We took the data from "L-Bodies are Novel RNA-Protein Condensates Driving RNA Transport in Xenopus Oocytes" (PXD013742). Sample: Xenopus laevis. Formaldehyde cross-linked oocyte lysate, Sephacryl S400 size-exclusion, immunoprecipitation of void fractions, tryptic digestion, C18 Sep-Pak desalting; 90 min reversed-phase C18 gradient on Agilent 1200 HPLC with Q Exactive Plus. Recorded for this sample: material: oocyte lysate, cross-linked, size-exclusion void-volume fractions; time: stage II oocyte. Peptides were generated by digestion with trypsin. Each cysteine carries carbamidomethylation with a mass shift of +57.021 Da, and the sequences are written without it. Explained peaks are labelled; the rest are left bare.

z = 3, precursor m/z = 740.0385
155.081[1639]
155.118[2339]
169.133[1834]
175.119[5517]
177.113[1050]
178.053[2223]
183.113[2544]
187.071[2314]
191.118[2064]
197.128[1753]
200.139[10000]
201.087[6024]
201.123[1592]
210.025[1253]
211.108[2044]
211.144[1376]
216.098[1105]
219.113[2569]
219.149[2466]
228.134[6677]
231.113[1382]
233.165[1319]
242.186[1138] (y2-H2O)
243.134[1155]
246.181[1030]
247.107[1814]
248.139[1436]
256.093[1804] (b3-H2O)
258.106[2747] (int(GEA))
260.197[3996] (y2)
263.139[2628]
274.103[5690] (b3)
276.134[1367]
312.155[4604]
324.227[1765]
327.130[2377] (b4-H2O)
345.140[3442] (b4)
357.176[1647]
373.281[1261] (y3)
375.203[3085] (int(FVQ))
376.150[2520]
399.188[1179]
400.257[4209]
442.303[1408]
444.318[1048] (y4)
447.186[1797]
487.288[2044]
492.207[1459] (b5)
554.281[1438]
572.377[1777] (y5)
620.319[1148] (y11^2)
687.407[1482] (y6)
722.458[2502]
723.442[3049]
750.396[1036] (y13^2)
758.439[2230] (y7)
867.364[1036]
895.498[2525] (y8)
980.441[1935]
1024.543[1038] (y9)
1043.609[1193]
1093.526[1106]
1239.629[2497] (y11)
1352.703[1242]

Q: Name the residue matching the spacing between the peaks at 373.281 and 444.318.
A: The spacing comes out at 71.037. That corresponds to alanine (A), residue mass 71.037.

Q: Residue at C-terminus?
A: The residue is lysine (K).

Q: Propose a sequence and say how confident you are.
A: {"SGEAFVQFLSQEHADQALLK": "90%"}

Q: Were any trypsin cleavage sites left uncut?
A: No.

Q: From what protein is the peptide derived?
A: G-rich sequence factor 1 isoform X1 (grsf1.L, A0A8J1LUL8), residues 307 to 326 (shared; other genes: 3).

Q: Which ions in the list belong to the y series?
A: y2, y3, y4, y5, y6, y7, y8, y9, y11 and y13.

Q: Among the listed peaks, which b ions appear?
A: b3, b4 and b5.